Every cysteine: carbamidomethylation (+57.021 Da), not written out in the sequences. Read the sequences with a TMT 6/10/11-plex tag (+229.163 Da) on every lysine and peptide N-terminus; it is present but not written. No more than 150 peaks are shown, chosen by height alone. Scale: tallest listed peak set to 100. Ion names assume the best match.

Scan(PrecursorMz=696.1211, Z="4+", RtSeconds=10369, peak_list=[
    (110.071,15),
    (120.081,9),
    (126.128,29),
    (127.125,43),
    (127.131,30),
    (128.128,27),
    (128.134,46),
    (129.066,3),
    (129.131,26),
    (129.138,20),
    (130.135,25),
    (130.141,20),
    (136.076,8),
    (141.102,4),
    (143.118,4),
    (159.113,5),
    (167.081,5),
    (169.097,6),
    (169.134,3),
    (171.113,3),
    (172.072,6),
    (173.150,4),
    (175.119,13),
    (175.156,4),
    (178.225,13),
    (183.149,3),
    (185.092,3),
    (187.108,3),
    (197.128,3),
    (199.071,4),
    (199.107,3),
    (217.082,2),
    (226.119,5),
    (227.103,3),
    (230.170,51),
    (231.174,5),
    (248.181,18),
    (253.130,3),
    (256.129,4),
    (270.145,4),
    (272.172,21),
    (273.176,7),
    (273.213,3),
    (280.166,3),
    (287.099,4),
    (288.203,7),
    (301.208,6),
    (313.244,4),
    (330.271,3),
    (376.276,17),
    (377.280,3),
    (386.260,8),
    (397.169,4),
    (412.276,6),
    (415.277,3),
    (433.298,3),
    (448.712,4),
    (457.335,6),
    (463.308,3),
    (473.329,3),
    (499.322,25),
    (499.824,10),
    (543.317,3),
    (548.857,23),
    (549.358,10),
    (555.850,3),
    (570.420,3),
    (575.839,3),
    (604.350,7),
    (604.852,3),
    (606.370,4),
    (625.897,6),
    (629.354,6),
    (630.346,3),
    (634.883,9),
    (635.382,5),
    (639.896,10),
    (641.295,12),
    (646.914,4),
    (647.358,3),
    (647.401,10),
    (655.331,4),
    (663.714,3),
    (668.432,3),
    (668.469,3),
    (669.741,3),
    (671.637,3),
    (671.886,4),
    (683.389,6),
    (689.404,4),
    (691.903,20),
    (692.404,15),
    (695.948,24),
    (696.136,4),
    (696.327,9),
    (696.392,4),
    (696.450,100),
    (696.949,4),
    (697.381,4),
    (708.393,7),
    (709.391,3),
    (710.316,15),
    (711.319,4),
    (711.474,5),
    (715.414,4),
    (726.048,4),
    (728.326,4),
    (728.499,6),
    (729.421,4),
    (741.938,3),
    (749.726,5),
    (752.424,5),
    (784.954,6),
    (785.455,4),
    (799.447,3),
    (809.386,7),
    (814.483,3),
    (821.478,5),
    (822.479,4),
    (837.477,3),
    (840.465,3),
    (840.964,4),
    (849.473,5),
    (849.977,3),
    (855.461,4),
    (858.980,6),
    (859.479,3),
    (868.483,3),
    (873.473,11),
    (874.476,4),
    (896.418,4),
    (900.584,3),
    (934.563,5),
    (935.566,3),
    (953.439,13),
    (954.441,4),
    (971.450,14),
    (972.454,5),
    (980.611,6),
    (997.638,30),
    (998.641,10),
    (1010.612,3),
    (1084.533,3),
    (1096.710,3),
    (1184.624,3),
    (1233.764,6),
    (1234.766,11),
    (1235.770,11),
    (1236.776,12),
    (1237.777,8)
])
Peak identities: 230.17 (tag ion), 128.13 (reporter), 127.13 (reporter), 997.64 (y7), 127.13 (reporter), 126.13 (reporter), 128.13 (reporter), 129.13 (reporter), 499.32 (y7^2+), 130.14 (reporter), 548.86 (y8^2+), 130.14 (reporter), 691.90 (y11^2+), 129.14 (reporter), 692.40 (y11^2+ iso1), 710.32 (b4-H2O), 971.45 (b7), 175.12 (y1), 953.44 (b7-H2O), 641.30 (b3), 873.47 (b7-H3PO4), 499.82 (y7^2+ iso1), 998.64 (y7 iso1), 549.36 (y8^2+ iso1), 634.88 (y10^2+), 809.39 (b5-H2O), 604.35 (y15^3+), 728.50 (y4), 412.28 (b2-H3PO4), 980.61 (y7-NH3), 683.39 (y11-NH3^2+), 784.95 (y13^2+), 849.47 (y14^2+), 711.47 (y4-NH3), 635.38 (y10^2+ iso1), 231.17 (tag ion iso1), 972.45 (b7 iso1), 840.96 (y14-NH3^2+), 270.15 (internal PAT), 287.10 (internal NGD), 896.42 (b6-H2O), 728.33 (b4), 606.37 (y9^2+), 874.48 (b7-H3PO4 iso1), 785.46 (y13^2+ iso1), 954.44 (b7-H2O iso1), 729.42 (b5-H3PO4), 711.32 (b4-H2O iso1), 397.17 (b1), 849.98 (y14^2+ iso1), 840.47 (y14-H2O^2+), 1096.71 (y8), 543.32 (b3-H3PO4), 630.35 (b4-H3PO4), 415.28 (y5^2+), 1084.53 (b8), 900.58 (y6)
ID: S(+79.97)LMSVSGIESVNGDVPATPVKR
Probability correct: 0.99
Calculated monoisotopic mass: 2780.4549 Da
Protein: RELT-like protein 1 (Rell1, Q8K2J7)
Residues: 245-266

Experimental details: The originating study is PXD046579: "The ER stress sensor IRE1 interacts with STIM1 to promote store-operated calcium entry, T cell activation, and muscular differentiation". Organism of origin: Mus musculus. The digestion used trypsin. Measured on Orbitrap Fusion Lumos (HCD).